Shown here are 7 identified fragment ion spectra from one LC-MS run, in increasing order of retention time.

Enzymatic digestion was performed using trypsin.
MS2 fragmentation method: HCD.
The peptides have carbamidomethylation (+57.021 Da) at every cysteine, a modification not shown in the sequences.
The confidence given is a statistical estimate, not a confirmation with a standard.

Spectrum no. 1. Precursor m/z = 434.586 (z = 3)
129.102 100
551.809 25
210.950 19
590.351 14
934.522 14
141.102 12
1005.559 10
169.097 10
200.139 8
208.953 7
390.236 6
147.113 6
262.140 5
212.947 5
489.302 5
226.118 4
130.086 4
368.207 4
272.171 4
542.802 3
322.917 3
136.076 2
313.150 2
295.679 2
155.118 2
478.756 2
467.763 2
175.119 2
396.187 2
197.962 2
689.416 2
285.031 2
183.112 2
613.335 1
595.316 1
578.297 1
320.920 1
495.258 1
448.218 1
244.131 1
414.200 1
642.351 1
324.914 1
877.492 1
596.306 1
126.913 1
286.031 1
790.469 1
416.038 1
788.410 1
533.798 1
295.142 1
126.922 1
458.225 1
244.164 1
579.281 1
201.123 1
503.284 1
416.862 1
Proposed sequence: AKPAGSTVTVKDK
Conf.: 99%
Chemical formula: C56H100N16O19
Peak identities:
- 129.102: y1-H2O
- 551.809: y11 2+
- 590.351: y5
- 934.522: y9
- 1005.559: y10
- 200.139: b2
- 390.236: y3
- 147.113: y1
- 262.140: y2
- 489.302: y4
- 226.118: internal PAG
- 130.086: y1-NH3
- 368.207: y11 3+
- 542.802: y11-H2O 2+
- 313.150: internal PAGS
- 295.679: y5 2+
- 467.763: y9 2+
- 689.416: y6
- 183.112: b2-NH3
- 613.335: b7
- 595.316: b7-H2O
- 495.258: b6-NH3
- 244.131: y2-H2O
- 414.200: internal PAGST
- 877.492: y8
- 596.306: b7-NH3
- 790.469: y7
- 503.284: y10 2+

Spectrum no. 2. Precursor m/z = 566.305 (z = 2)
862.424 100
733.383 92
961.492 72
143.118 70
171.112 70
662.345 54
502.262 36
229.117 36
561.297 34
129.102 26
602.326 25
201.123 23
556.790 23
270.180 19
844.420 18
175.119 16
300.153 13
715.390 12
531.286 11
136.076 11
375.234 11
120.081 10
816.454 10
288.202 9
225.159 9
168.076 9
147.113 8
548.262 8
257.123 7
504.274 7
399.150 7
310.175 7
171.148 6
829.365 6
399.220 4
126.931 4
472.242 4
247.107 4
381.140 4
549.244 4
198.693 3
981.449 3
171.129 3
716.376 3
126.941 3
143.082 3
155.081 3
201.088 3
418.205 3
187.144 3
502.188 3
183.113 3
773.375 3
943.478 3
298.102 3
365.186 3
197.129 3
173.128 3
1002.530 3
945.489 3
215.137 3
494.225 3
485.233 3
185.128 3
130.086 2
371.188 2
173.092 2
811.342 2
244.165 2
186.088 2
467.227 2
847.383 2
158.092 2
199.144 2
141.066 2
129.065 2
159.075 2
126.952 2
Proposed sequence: AVVEATGESLR
Conf.: 99%
Chemical formula: C47H82N14O18
Peak identities:
- 862.424: y8
- 733.383: y7
- 961.492: y9
- 143.118: a2
- 171.112: b2
- 662.345: y6
- 229.117: internal VE
- 561.297: y5
- 201.123: internal SL
- 270.180: b3
- 175.119: y1
- 300.153: internal VEA
- 375.234: y3
- 288.202: y2
- 504.274: y4
- 171.148: internal VV-CO
- 399.220: b4
- 472.242: y9-H2O 2+
- 155.081: internal AT-H2O
- 201.088: internal EA
- 183.113: internal SL-H2O
- 943.478: y9-H2O
- 173.128: internal SL-CO
- 173.092: internal AT
- 158.092: y1-NH3
- 199.144: internal VV
- 141.066: internal TG-H2O
- 159.075: internal TG

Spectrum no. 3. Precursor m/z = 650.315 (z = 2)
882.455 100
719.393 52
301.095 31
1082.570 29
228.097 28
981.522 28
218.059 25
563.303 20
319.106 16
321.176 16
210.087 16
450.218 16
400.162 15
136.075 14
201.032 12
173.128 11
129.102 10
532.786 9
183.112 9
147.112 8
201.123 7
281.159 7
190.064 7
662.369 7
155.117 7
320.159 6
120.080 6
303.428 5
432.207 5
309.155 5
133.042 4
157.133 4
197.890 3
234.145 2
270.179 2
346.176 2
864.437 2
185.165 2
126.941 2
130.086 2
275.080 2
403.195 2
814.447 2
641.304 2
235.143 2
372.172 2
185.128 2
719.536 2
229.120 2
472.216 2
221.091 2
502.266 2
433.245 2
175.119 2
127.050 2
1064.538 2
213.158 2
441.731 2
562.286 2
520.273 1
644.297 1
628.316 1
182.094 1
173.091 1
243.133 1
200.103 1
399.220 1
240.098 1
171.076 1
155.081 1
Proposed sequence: GCTVYGVIESSK
Conf.: 99%
Chemical formula: C55H90N14O20S
Peak identities:
- 882.455: y8
- 719.393: y7
- 301.095: b3-H2O
- 1082.570: y10
- 981.522: y9
- 218.059: b2
- 563.303: y5
- 319.106: b3
- 321.176: y3
- 450.218: y4
- 400.162: b4-H2O
- 136.075: imm(Y)
- 173.128: internal TV-CO
- 129.102: y1-H2O
- 532.786: y10-H2O 2+
- 183.112: internal TV-H2O
- 147.112: y1
- 201.123: internal TV
- 190.064: a2
- 662.369: y6
- 320.159: internal VYG
- 432.207: y4-H2O
- 133.042: imm(C(cam))
- 234.145: y2
- 270.179: internal GVI
- 864.437: y8-H2O
- 185.165: internal VI-CO
- 130.086: y1-NH3
- 641.304: prec-H2O 2+
- 221.091: internal YG
- 433.245: internal YGVI
- 213.158: internal VI
- 441.731: y8 2+
- 243.133: internal IE
- 399.220: internal GVIE

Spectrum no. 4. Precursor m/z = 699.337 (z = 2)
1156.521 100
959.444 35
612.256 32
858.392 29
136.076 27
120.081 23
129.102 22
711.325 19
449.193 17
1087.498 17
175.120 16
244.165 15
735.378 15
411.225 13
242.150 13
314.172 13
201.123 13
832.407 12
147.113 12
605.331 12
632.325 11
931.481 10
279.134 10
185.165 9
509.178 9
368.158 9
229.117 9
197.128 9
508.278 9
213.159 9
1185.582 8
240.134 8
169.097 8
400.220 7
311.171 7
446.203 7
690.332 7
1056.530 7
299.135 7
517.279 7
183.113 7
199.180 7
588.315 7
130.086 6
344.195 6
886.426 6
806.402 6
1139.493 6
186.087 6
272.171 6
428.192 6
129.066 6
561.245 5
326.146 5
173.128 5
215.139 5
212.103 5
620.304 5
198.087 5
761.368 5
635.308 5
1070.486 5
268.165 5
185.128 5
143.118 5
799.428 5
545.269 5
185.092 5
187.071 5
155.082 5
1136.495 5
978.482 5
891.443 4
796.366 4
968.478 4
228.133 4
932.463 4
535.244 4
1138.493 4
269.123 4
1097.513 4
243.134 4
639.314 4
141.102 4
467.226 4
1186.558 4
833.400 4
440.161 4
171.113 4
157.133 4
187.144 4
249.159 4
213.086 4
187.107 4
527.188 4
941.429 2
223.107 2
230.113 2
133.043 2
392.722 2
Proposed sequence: QGSFSSALFNDPK
Conf.: 90%
Chemical formula: C62H92N16O21
Peak identities:
- 120.081: imm(F)
- 129.102: y1-H2O
- 244.165: y2
- 147.113: y1
- 690.332: prec-H2O 2+
- 130.086: y1-NH3
- 186.087: b2
- 620.304: y5
- 635.308: y12 2+
- 1136.495: b11-H2O
- 978.482: y9

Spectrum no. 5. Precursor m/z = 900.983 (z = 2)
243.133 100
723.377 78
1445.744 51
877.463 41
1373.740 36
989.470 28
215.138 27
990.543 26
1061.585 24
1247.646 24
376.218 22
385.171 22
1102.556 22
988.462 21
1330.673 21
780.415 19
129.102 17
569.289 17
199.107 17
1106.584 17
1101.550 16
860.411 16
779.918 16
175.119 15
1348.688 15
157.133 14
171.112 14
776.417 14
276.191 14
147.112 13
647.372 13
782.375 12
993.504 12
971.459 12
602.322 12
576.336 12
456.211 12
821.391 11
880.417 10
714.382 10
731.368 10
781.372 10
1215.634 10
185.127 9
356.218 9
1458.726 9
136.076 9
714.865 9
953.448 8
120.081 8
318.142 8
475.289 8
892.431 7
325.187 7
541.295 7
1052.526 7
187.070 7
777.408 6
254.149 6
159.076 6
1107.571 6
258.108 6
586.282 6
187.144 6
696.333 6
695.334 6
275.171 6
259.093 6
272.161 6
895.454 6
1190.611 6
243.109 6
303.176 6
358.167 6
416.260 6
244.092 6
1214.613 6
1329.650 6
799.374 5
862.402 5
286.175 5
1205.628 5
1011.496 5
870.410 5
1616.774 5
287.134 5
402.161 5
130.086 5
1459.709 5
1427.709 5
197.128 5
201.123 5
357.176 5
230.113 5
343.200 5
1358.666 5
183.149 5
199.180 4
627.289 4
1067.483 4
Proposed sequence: LEIPTGEALTEATVTQK
Conf.: 99%
Chemical formula: C78H133N19O29
Peak identities:
- 243.133: b2
- 723.377: y14 2+
- 1445.744: y14
- 877.463: y8
- 215.138: a2
- 990.543: y9
- 1061.585: y10
- 1247.646: y12
- 376.218: y3
- 385.171: internal PTGE
- 1330.673: y13-H2O
- 780.415: y15 2+ M+1
- 129.102: y1-H2O
- 569.289: internal PTGEAL
- 199.107: internal PT
- 779.918: y15 2+
- 1348.688: y13
- 171.112: internal PT-CO
- 776.417: y7
- 147.112: y1
- 647.372: y6
- 576.336: y5
- 456.211: internal PTGEA
- 356.218: b3
- 714.865: y14-NH3 2+
- 475.289: y4
- 187.070: internal GE
- 159.076: internal TG
- 258.108: internal GEA
- 275.171: y2
- 286.175: internal ALT
- 130.086: y1-NH3
- 201.123: internal TV
- 230.113: internal TQ
Likely also present: AISAQDLLQEEGELQR, charge 2, m/z 900.46; its peaks: y1 175.119, b2 185.127, b3 272.161, y2 303.176, b4 343.200, y3 416.260, b6 586.282, y5 602.322, y6 731.368, y7 860.411, y8 988.462, y9 1101.550

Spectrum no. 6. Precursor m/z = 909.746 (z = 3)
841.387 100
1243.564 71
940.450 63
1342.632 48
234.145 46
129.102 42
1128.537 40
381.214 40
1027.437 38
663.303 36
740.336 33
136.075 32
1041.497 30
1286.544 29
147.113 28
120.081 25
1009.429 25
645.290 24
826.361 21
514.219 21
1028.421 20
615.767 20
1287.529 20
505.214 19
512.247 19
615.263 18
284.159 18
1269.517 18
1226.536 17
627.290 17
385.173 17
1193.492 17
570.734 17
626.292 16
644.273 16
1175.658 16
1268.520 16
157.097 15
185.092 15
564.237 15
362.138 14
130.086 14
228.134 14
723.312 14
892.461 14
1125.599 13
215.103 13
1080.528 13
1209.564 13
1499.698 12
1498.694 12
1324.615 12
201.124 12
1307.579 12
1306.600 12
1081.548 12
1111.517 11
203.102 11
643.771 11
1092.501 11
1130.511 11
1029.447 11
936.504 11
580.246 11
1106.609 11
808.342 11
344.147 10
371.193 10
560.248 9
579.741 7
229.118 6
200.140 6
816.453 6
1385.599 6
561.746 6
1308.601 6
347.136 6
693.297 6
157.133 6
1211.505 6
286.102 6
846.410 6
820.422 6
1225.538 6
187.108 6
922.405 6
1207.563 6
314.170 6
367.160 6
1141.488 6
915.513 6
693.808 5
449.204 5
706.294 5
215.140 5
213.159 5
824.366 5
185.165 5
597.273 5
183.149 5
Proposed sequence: TTVM[Oxidation]DVYNSMAGVVDSTVTNNMFSK
Conf.: 99%
Chemical formula: C114H183N29O42S3
Peak identities:
- 841.387: y7
- 1243.564: y11
- 940.450: y8
- 1342.632: y12
- 234.145: y2
- 129.102: y1-H2O
- 1128.537: y10
- 381.214: y3
- 1027.437: b9
- 663.303: b6
- 740.336: y6
- 136.075: imm(Y)
- 1041.497: y9
- 1286.544: b12
- 147.113: y1
- 120.081: imm(F)
- 1009.429: b9-H2O
- 645.290: b6-H2O
- 826.361: b7
- 512.247: y4
- 284.159: b3-H2O
- 1269.517: b12-NH3
- 1226.536: y11-NH3
- 626.292: y5
- 1268.520: b12-H2O
- 157.097: internal GV
- 185.092: b2-H2O
- 564.237: b5
- 362.138: internal VM[Oxidation]D
- 130.086: y1-NH3
- 228.134: internal AGV
- 723.312: y6-NH3
- 215.103: internal DV
- 1499.698: y14 M+1
- 1498.694: y14
- 1324.615: y12-H2O
- 201.124: internal TV
- 1111.517: y10-NH3
- 203.102: b2
- 808.342: b7-H2O
- 371.193: internal GVVD
- 1385.599: b13
- 347.136: internal SMAG
- 1211.505: b11-H2O
- 1225.538: y11-H2O
- 187.108: internal DV-CO
- 922.405: b8-H2O
- 314.170: internal VVD
- 449.204: b4
- 824.366: y7-NH3

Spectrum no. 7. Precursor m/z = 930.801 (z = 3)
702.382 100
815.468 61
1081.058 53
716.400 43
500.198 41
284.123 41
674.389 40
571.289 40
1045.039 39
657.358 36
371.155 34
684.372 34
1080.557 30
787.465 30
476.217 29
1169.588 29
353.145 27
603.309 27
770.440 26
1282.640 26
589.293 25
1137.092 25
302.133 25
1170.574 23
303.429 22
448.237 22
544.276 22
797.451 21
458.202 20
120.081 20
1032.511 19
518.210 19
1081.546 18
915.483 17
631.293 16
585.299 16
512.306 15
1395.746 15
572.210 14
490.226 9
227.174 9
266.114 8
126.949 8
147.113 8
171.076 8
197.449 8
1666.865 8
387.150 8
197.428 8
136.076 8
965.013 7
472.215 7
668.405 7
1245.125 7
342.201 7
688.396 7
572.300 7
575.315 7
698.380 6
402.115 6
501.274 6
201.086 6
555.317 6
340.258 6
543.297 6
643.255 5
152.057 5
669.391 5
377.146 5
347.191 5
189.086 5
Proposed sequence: [Acetyl]-ASTSELACVYSALILHDDGIAITAEK
Conf.: 99%
Chemical formula: C121H196N30O43S
Peak identities:
- 1081.058: y20 2+ M+1
- 500.198: b5-H2O
- 284.123: b3-H2O
- 1045.039: y19 2+
- 371.155: b4-H2O
- 1080.557: y20 2+
- 1169.588: y11
- 1282.640: y12
- 1137.092: y21 2+
- 302.133: b3
- 448.237: y4
- 1032.511: y10
- 518.210: b5
- 915.483: y17 2+
- 631.293: b6
- 585.299: y11 2+
- 1395.746: y13
- 147.113: y1
- 136.076: imm(Y)
- 965.013: y18 2+
- 1245.125: y23 2+
- 698.380: y13 2+
- 201.086: b2
- 340.258: internal LIL
- 347.191: y3